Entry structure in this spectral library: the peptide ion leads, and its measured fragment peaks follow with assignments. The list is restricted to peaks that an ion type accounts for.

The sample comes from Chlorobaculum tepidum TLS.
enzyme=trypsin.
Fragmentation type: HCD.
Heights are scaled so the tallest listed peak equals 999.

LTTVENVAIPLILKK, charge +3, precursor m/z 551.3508
183.149 116 internal-IP-CO
187.144 311 a2
197.128 112 b2-H2O
201.123 133 internal-TV
211.144 170 internal-IP
215.139 125 b2
244.092 88 internal-EN
275.208 71 y2
298.176 69 b3-H2O
324.228 242 internal-IPL
356.260 176 y6++
388.292 85 y3
437.310 101 internal-IPLI
565.406 96 internal-PLILK
614.458 83 y5
711.513 999 y6
824.597 166 y7
895.633 459 y8
994.705 100 y9
1108.745 97 y10
ID confidence: 0.99

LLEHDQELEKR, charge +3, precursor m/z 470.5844
199.180 725 a2
227.175 303 b2
239.114 152 internal-EH-CO
249.098 378 internal-EH-H2O
253.093 224 internal-HD
267.109 374 internal-EH
303.214 739 y2
364.126 224 internal-EHD-H2O
380.193 162 internal-LEH
381.151 180 internal-HDQ
382.136 152 internal-EHD
414.247 220 y3-H2O
432.256 352 y3
527.767 638 y8++
545.340 368 y4
583.284 329 y9-H2O++
583.784 329 y9-H2O++ M+1
592.289 350 y9++
640.321 175 y10-NH3++
648.830 382 y10++
674.383 388 y5
785.417 151 y6-NH3
802.441 340 y6
917.469 999 y7
ID confidence: 0.99

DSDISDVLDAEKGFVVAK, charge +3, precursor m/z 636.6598
185.055 724 b2-H2O
201.122 736 y2-NH3
203.066 529 b2
218.149 438 y2
229.117 438 internal-DI
298.139 130 internal-SDI-H2O
300.082 999 b3-H2O
302.133 330 internal-SDV
304.164 119 internal-GFV
316.150 141 internal-SDI
317.217 265 y3
318.092 818 b3
328.185 217 internal-DVL
431.176 261 b4
588.832 389 y11++
620.374 363 y6
638.366 322 y12++
695.882 230 y13++
739.395 977 y14++
748.469 243 y7
795.937 293 y15++
877.517 137 y8
948.545 245 y9
1063.569 495 y10
1176.656 503 y11
ID confidence: 0.99